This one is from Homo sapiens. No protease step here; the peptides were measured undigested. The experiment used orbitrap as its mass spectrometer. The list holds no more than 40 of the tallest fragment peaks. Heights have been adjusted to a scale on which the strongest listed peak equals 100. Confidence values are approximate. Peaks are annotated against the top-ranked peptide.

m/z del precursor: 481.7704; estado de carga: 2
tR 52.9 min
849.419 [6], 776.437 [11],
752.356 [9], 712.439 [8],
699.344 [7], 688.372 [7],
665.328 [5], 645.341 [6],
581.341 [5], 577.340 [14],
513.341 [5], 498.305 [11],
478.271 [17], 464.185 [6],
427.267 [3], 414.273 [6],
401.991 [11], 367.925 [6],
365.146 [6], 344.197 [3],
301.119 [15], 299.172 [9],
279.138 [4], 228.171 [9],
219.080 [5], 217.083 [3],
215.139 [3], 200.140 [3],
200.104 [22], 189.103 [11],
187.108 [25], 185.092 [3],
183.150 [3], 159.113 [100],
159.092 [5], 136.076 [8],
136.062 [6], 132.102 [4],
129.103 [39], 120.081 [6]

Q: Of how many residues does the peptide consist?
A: 9 residues in total.

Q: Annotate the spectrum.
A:
- 132.102: y1
- 279.138: y2
- 478.271: y4
- 577.340: y5
- 776.437: y7
- 187.108: b2
- 215.139: y2-CH4SO
- 414.273: y4-CH4SO
- 513.341: y5-CH4SO
- 688.372: y6-NH3
- 712.439: y7-CH4SO
- 159.113: a2
- 200.104: int(AQ)
- 200.140: int(KA)
- 219.080: int(AM(ox))
- 228.171: int(VK)
- 299.172: int(VAQ)
- 427.267: int(AQVK)

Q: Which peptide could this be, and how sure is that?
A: SVAQVKAM(ox)I
Conf.: high

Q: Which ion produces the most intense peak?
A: Ion a2 is the peak at m/z 159.113: the first 2 residues (SV), charge 1+, minus CO.

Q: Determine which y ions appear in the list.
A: y1, y2, y4, y5 and y7.